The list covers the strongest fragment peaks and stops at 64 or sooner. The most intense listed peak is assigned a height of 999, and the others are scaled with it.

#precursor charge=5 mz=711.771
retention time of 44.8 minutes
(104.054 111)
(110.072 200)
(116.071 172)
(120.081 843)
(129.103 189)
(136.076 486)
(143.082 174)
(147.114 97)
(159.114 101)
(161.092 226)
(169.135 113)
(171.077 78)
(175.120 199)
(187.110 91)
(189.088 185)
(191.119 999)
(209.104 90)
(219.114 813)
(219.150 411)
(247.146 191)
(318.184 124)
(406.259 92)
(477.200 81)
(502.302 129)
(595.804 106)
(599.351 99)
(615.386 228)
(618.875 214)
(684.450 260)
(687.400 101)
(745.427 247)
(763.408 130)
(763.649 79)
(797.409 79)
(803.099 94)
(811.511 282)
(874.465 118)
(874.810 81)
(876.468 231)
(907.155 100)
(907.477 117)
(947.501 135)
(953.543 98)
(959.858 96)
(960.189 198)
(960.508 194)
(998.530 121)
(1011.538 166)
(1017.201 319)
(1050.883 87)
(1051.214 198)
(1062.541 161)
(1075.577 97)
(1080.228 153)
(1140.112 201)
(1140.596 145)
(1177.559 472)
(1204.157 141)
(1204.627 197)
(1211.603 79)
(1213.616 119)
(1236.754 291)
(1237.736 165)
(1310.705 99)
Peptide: AFVSTGDGTVNVKEEDYLQQHPEAKPVIVIDR (very high, 99%)
Calculated monoisotopic mass: 3553.8053 Da
Intensity explained: 57%
Peak assignments: 110.072 = imm. H, 120.081 = imm. F, 136.076 = imm. Y, 159.114 = internal VS-CO, 161.092 = internal ST-CO, 171.077 = internal ST-H2O, 175.120 = y1, 187.110 = internal VS, 189.088 = internal ST, 191.119 = a2, 219.114 = b2, 318.184 = b3, 406.259 = y7 2+, 502.302 = y4, 615.386 = y5, 618.875 = y11 2+, 687.400 = y12 2+, 803.099 = y20 3+, 811.511 = y7, 907.155 = y23 3+, 953.543 = y16 2+, 959.858 = y25 3+, 960.189 = y25 3+ 13C, 1017.201 = y27 3+, 1050.883 = y28 3+, 1051.214 = y28 3+ 13C, 1075.577 = y18 2+, 1204.157 = y20 2+, 1236.754 = y11, 1310.705 = y22 2+
Probably co-isolated: VFDDAMSNLGVQK, charge 2, m/z 712.35; its peaks: 147.114 = y1, 247.146 = b2, 477.200 = b4, 745.427 = y7, 876.468 = y8, 947.501 = y9, 1062.541 = y10, 1177.559 = y11

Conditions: The sample was prepared from Saccharomyces cerevisiae. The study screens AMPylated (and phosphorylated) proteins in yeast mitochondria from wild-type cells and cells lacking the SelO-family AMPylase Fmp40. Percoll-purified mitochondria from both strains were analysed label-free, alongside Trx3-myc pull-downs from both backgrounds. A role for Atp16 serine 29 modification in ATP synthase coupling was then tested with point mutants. Sample details: material: mitochondria; genotype: wild type; method: Orbitrap Exploris 480, DDA positive mode. The digestion used trypsin. Fragmentation method: HCD.